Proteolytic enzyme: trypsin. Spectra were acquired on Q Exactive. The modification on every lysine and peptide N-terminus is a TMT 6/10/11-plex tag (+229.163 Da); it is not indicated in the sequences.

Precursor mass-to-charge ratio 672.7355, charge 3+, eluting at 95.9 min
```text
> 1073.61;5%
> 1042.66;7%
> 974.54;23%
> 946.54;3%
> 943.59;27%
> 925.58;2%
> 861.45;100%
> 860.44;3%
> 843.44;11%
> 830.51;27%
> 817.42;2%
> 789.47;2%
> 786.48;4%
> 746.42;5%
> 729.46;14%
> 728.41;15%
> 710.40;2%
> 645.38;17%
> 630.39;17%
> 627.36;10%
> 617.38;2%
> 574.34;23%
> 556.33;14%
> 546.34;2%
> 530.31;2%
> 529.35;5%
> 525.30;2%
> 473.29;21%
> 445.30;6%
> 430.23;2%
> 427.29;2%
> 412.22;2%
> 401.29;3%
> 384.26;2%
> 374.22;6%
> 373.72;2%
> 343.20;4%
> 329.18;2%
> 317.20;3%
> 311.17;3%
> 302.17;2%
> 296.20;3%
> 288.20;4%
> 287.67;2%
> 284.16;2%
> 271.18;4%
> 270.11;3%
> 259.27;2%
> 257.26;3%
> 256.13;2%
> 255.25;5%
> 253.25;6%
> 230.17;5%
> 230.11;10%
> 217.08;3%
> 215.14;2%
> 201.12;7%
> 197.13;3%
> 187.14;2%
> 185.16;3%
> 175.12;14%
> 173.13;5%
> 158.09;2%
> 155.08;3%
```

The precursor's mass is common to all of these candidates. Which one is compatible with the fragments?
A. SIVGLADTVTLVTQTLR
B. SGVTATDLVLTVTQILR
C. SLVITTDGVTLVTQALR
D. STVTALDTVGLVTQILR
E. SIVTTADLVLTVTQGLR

It is B, SGVTATDLVLTVTQILR. Counting the matched b and y ions gives 5 for A, 18 for B, 4 for C, 7 for D and 8 for E.

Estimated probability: 0.99
Annotation: 175.12: y1; 288.20: y2; 401.29: y3; 529.35: y4; 630.39: y5; 729.46: y6; 830.51: y7; 943.59: y8; 1042.66: y9; 317.20: b1; 374.22: b2; 473.29: b3; 574.34: b4; 645.38: b5; 746.42: b6; 861.45: b7; 974.54: b8; 1073.61: b9; 158.09: y1-NH3; 271.18: y2-NH3; 384.26: y3-NH3; 925.58: y8-H2O; 556.33: b4-H2O; 627.36: b5-H2O; 728.41: b6-H2O; 843.44: b7-H2O; 445.30: a3; 546.34: a4; 617.38: a5; 946.54: a8; 173.13: int VT-CO; 187.14: int LT-CO; 197.13: int LT-H2O; 201.12: int VT; 215.14: int LT; 217.08: int TD; 230.11: int TQ; 284.16: int TVT-H2O; 302.17: int TVT; 311.17: int VTQ-H2O; 329.18: int VTQ; 343.20: int TQI; 427.29: int LVLT; 430.23: int TVTQ; 230.17: cleaved tag